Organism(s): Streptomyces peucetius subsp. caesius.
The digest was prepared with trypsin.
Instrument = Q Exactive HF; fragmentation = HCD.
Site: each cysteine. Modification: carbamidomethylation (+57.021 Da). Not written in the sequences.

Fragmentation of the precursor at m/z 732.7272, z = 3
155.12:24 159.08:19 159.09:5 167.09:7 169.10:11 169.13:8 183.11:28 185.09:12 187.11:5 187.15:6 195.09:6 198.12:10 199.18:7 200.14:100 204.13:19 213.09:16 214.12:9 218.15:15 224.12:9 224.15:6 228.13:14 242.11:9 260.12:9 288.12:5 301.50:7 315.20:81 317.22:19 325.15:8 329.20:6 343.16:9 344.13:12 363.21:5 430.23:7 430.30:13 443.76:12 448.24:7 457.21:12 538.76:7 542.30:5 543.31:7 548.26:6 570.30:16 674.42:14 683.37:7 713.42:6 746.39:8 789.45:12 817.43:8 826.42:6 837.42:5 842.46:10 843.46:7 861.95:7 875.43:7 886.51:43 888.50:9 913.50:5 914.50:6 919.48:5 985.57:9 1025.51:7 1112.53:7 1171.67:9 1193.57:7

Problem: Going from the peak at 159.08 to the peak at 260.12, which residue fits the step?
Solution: The gap comes to 101.04. The residue that fits is threonine (T), residue mass 101.05.

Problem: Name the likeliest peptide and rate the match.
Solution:
1) TGTTLAVDHESVVPDMLLLGK | 99%

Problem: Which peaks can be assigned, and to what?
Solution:
mz,ion
886.51,y8
159.08,b2
204.13,y2
317.22,y3
674.42,y6
430.30,y4
443.76,y8 2+
457.21,int PDML
344.13,int PDM
789.45,y7
343.16,b4-H2O
985.57,y9
242.11,b3-H2O
260.12,b3
1171.67,y11
817.43,y15-H2O 2+
1025.51,b10
1193.57,b12-H2O
1112.53,b11
861.95,y16 2+
329.20,y6-NH3 2+
187.11,y2-NH3

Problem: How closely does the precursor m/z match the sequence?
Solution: Against the calculated m/z of 732.7242, the error is +4.1 ppm.